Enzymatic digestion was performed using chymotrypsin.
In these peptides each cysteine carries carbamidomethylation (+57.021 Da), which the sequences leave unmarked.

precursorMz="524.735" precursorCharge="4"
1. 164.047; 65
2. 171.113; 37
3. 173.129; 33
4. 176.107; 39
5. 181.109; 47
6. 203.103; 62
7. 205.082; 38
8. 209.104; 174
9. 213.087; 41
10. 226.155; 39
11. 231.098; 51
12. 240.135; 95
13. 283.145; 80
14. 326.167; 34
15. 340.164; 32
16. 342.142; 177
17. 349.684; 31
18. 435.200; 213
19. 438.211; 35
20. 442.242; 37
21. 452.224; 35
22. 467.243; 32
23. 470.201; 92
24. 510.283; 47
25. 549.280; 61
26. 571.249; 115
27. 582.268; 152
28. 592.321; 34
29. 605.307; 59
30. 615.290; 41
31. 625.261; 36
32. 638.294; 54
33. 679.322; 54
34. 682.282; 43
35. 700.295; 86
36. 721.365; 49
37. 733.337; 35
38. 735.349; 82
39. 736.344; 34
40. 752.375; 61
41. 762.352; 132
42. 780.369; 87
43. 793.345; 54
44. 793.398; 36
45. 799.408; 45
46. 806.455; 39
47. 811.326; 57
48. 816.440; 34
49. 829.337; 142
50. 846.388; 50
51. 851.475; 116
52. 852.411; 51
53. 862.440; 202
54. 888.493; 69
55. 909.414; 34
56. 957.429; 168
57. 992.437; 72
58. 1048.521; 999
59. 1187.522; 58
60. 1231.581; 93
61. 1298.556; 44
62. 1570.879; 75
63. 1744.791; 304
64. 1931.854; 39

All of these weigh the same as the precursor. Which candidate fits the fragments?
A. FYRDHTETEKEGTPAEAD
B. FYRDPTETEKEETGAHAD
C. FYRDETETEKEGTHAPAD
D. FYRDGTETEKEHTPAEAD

Result: B, FYRDPTETEKEETGAHAD.

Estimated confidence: firm, 99%
Assignments:
205.082	y(2)
342.142	y(3)
470.201	y(5)
571.249	y(6)
700.295	y(7)
829.337	y(8)
957.429	y(9)
1187.522	y(11)
467.243	b(3)
582.268	b(4)
679.322	b(5)
340.164	b(5)(2+)
780.369	b(6)
909.414	b(7)
682.282	y(7)-H2O
811.326	y(8)-H2O
1298.556	y(12)-H2O
762.352	b(6)-H2O
283.145	a(2)
752.375	a(6)
435.200	internal YRD